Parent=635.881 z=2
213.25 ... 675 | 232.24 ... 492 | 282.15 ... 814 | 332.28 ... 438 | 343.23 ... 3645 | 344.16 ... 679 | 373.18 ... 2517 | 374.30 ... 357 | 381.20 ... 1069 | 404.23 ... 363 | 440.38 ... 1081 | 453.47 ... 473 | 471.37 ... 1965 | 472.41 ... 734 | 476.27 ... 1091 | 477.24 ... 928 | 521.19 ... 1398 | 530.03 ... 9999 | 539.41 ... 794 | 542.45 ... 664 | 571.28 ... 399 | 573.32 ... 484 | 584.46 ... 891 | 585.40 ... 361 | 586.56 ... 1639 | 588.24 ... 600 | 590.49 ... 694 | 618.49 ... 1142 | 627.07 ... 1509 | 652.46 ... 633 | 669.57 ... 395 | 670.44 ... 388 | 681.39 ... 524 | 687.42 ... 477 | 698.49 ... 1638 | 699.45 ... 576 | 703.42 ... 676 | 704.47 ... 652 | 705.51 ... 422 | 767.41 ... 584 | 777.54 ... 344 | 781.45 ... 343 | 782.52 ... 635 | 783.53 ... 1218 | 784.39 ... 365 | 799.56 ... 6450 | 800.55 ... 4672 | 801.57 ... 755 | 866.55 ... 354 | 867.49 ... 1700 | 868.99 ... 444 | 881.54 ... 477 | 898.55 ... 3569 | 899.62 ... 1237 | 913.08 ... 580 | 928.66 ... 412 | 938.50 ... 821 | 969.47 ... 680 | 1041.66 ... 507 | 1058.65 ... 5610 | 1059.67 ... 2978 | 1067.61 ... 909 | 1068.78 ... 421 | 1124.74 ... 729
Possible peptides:
  VIC(+57.02)VTNLKPVK	99%
Elemental formula: C57H103N15O15S
Theoretical neutral mass: 1269.7479 Da
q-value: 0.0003
Precursor neutral mass: 1269.747 Da
Order not fixed by the main ion series: P9-V10
Fragment matches: {"530.03": "y9 2+", "799.56": "y7", "1058.65": "y9", "343.23": "y3", "898.55": "y8", "1059.67": "y9 M+1", "373.18": "b3", "471.37": "y4", "586.56": "y10 2+", "698.49": "y6", "627.07": "precursor-H2O 2+", "899.62": "y8 M+1", "783.53": "b7-NH3", "584.46": "y5", "1124.74": "b10", "213.25": "b2", "699.45": "y6 M+1", "681.39": "y6-NH3", "1041.66": "y9-NH3", "573.32": "b5", "881.54": "y8-NH3", "687.42": "b6", "928.66": "b8", "784.39": "b7-NH3 M+1", "585.40": "y5 M+1", "374.30": "b3 M+1", "781.45": "y7-H2O"}

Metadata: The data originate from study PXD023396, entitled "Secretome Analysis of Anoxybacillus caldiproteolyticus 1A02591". Sample species: Thermaerobacillus caldiproteolyticus. Secreted proteases of a thermophilic deep-sea hydrothermal vent bacterium were surveyed to understand its role in organic nitrogen degradation. The strain was grown in casein medium and the culture supernatant proteome was analysed in a single run. Culture supernatant after 12 h at 55°C in casein medium; proteins precipitated with TCA/acetone, denatured in guanidine-HCl, reduced, alkylated, trypsin digested, ZipTip C18 desalted; LC-MS/MS on LTQ Orbitrap Elite. Sample conditions: strain: 1A02591; material: culture supernatant (secretome); medium: casein medium (0.3% casein, 0.2% yeast extract, artificial seawater, pH 7.5); time: 12 h growth at 55°C; extract: TCA/acetone precipitated proteins, trypsin digest; genome: JAEILW000000000. Proteolysis: trypsin. For these measurements the instrument was LTQ Orbitrap Elite and fragmentation was done by CID. MS2 resolution: low (0.5 m/z tolerance).